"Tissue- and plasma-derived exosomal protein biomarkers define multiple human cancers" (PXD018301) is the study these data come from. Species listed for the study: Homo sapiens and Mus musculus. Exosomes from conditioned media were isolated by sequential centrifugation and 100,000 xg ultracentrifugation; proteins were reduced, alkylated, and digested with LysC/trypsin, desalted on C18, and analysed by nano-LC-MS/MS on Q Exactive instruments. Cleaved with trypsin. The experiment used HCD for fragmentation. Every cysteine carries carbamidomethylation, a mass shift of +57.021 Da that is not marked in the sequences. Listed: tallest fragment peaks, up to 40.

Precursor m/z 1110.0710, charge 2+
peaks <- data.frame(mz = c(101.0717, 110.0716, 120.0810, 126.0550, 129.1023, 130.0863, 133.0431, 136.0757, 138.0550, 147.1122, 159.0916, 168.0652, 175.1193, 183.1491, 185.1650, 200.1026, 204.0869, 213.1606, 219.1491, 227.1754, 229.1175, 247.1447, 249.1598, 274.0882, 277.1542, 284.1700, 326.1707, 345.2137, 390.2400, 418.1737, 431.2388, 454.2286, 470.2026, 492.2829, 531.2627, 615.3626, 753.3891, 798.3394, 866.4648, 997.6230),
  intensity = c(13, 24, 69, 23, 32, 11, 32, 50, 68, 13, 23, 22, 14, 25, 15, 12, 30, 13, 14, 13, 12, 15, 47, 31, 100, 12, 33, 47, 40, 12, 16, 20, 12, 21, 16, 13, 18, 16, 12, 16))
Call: YLLVFVDTFSGWVEAFPTK (probable, 90%)
PTMs: none
Calculated mass: 2218.1350 Da
Matched intensity: 52%
Cleavages seen: 5 of 18
Measured neutral mass: 2218.127 Da
Explained peaks:
120.08  immonium F
129.10  y1-H2O
130.09  y1-NH3
136.08  immonium Y
147.11  y1
159.09  immonium W
185.17  LV-CO internal
213.16  LV internal
219.15  VF-CO internal
227.18  LL internal
229.12  VE internal
247.14  VF internal
249.16  a2
277.15  b2
345.21  y3
390.24  b3
492.28  y4